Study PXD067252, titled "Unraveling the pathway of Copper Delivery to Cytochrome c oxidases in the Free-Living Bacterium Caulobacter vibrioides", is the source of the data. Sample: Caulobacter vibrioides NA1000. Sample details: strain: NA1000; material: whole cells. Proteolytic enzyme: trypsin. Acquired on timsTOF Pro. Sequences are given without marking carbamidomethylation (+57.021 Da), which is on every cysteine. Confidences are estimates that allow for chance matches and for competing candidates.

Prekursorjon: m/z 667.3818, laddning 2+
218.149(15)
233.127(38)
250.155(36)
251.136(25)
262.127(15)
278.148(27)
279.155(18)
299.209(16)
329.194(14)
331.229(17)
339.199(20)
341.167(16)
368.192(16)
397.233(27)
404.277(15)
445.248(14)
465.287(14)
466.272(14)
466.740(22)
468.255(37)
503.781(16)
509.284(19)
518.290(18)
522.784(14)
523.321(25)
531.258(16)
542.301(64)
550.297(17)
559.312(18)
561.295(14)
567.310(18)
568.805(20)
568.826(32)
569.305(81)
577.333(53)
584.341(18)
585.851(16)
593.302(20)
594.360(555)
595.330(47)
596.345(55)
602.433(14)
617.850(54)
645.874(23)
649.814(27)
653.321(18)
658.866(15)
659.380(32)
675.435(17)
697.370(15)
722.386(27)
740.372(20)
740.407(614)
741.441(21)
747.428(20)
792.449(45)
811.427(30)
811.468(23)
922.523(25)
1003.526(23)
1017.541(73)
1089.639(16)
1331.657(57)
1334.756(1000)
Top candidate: not identified